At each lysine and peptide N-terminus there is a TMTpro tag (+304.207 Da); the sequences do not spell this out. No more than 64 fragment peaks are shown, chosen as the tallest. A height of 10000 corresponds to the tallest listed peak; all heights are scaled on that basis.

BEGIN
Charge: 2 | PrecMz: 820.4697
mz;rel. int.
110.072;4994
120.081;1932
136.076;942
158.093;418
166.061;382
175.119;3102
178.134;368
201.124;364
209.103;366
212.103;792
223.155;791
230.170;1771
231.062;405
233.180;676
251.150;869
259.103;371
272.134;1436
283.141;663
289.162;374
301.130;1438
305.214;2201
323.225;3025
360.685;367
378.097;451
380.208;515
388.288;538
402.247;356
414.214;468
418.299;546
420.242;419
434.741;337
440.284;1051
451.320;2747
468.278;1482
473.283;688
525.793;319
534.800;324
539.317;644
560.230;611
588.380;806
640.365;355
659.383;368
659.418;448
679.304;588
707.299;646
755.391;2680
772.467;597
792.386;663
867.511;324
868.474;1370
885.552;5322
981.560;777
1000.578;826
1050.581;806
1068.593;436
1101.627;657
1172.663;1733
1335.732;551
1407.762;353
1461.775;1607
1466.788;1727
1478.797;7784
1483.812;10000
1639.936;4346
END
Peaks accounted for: 175.119 is y1; 289.162 is y2; 402.247 is y3; 473.283 is y4; 659.383 is y6; 772.467 is y7; 885.552 is y8; 1000.578 is y9; 1101.627 is y10; 1172.663 is y11; 468.278 is b1; 539.317 is b2; 640.365 is b3; 755.391 is b4; 868.474 is b5; 981.560 is b6; 1068.593 is b7; 158.093 is y1-NH3; 272.134 is y2-NH3; 1050.581 is b7-H2O; 440.284 is a1; 1639.936 is parent; 136.076 is Y immonium; 305.214 is tag ion
Candidate sequences:
  YATDLLSVALNR, probability 99%
Modified residues: only the fixed ones
Chemical formula: C67[13C]7H123N17[15N]2O22
Monoisotopic mass: 1638.9266 Da
Error: -1.0 ppm
Intensity explained: 39%
Cleavages seen: 11 of 11
Source protein: 3-keto-steroid reductase/17-beta-hydroxysteroid dehydrogenase 7 (HSD17B7, P56937)
Location: 198-209
Organism: Homo sapiens
Precursor neutral mass: 1638.925 Da
Residues the ladder does not order: none

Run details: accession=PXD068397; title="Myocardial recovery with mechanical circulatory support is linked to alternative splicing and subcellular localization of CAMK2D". The sample comes from Homo sapiens. Digestion of the proteins employed trypsin. Source instrument: Q Exactive HF-X. Fragment m/z values are singly charged equivalents where a charge could be assigned, and as recorded otherwise.